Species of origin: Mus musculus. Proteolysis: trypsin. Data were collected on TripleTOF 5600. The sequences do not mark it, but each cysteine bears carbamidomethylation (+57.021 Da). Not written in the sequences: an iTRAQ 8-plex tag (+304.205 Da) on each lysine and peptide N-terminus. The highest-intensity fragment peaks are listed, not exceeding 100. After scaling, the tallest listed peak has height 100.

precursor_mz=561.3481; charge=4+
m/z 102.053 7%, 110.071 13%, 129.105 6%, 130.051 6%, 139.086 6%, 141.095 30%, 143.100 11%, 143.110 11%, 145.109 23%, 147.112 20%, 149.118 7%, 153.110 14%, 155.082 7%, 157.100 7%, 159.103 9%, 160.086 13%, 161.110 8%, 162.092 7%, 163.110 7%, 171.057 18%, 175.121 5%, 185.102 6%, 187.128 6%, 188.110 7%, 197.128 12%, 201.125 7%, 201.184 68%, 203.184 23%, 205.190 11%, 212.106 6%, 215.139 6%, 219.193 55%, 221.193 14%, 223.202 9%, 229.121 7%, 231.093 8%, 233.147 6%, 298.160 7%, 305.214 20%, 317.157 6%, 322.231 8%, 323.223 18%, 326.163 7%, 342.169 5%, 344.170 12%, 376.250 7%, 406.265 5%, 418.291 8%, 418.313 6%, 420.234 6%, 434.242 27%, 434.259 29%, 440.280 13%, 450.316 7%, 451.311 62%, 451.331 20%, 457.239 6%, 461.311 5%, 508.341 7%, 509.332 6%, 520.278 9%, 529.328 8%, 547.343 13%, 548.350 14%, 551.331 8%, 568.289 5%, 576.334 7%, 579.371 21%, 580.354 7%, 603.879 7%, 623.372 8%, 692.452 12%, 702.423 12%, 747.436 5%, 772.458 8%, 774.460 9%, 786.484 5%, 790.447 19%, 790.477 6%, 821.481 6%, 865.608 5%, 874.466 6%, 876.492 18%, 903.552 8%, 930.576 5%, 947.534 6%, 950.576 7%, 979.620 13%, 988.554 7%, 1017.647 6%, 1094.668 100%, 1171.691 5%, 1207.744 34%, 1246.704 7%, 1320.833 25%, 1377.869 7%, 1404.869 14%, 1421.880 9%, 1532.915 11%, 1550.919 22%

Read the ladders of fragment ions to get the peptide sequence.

The precursor is at m/z 561.3481, its charge is 4+, and its neutral mass is 2241.363 Da.

y fragments, read from the C-terminus, starting with one water and one proton (19.018):
y1 451.311: +432.293 = K(+304.21)
y2 579.371: +128.060 = Q
y3 692.452: +113.081 = L/I
MH+ - last y ion: 1549.92 = a gap, left open

b ladder as read from the N-terminus, with a proton (1.007) as the base:
b1 434.259: +433.252 = E with the terminal +304.21
b2 547.343: +113.084 = L/I
b4 1094.668: +547.325 = a mass that would fit D + K(+304.21)
b5 1207.744: +113.076 = L/I
b6 1320.833: +113.089 = L/I
b7 1421.880: +101.047 = T
b8 1550.919: +129.039 = E
Between the last b ion and the whole peptide (MH+ - H2O): 673.44 = a gap, left open

Together the steps give EL<gap 547.325>LLTELQK, with each open stretch written as its mass. Each L may be isoleucine.

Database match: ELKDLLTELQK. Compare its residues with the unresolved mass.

547.325 Da is K(+304.21)D, whose residues add up to 547.327.
Calculated mass 2241.371 Da; observed 2241.363 Da.

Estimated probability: 0.99
Interpreted peaks:
451.31: y1
579.37: y2
692.45: y3
434.26: b1
547.34: b2
979.62: b3
1094.67: b4
1207.74: b5
1320.83: b6
1421.88: b7
1550.92: b8
1246.70: y8-NH3
623.37: y8-H2O++
529.33: b2-H2O
1404.87: b7-NH3
1532.92: b8-H2O
406.27: a1
102.05: imm E
305.21: tag ion